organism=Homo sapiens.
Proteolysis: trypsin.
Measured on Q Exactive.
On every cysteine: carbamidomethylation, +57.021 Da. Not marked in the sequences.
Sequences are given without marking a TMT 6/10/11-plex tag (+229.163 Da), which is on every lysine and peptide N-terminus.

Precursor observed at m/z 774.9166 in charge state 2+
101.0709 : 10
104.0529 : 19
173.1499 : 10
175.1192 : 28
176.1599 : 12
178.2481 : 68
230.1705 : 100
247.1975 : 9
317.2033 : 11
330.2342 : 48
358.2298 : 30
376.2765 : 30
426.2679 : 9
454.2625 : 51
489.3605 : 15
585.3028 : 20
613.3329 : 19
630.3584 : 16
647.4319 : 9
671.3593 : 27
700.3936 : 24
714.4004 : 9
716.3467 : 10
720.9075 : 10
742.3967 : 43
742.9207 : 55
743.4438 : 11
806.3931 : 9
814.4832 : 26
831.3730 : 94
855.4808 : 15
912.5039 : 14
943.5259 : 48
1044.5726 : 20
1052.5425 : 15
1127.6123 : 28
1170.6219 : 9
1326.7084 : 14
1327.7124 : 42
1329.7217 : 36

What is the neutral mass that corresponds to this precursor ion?
By the relation M = (m/z − 1.00728) × 2, M is 1547.819 Da.

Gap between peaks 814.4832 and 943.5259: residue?
Observed difference: 129.0427. Matching residue: glutamate (E). Residue mass: 129.0426.

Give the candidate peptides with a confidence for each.
QM(+15.99)TEAIGPSTIR, 0.99

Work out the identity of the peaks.
101.07 [imm(Q)], 104.05 [imm(M)], 175.12 [y1], 230.17 [whole tag], 330.23 [a1], 358.23 [b1], 613.33 [y6-NH3], 630.36 [y6], 671.36 [b4-CH4SO], 742.40 [b5-CH4SO], 742.92 [prec-CH4SO 2+], 743.44 [y7], 806.39 [b5], 814.48 [y8], 855.48 [b6-CH4SO], 912.50 [b7-CH4SO], 943.53 [y9], 1044.57 [y10], 1127.61 [y11-CH4SO]

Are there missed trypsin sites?
No site was missed.